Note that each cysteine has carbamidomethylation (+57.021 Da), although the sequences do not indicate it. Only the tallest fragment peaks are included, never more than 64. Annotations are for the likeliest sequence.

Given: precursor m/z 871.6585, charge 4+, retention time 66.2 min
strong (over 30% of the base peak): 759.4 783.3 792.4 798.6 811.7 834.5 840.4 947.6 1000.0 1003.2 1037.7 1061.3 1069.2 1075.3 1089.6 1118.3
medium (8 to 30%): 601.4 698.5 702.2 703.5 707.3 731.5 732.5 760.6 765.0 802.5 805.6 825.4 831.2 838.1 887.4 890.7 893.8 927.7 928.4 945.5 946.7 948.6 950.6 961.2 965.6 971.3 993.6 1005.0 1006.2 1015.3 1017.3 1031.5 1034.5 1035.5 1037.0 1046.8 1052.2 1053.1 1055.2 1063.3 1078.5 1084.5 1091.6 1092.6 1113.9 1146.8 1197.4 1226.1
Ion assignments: 601.4 is y5; 759.4 is y7; 760.6 is y7+i; 798.6 is b22(3+); 890.7 is y8; 947.6 is y9; 948.6 is y9+i; 961.2 is b16(2+); 1034.5 is y10; 1061.3 is b18(2+); 1089.6 is b19(2+); 1091.6 is y11; 1118.3 is b20(2+); 1146.8 is b21(2+); 1197.4 is b22(2+)
Match: KESESCDCLQGFQLTHSLGGGTGSGMGTLLIS[Formyl]K
Conf.: doubtful, 30%
Next best: KESESCDCLQGFQLTHSLGGGTGSGMGT[Formyl]LLISK, doubtful, 5%
Same sequence; the site is what is uncertain.

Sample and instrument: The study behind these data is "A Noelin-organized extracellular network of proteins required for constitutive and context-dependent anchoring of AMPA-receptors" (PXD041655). Species in the dataset: Mus musculus and Rattus norvegicus. Experimental condition: method: Orbitrap Elite, nanoLC-MS/MS, CID top-10, positive; genotype: Noelin-1/2/3 triple knockout; treatment: affinity purification with anti-GluA1-4 antibody mix. Cleavage enzyme: trypsin. Ion dissociation was performed by CID. Fragment masses are of low resolution, good to about 0.5 m/z.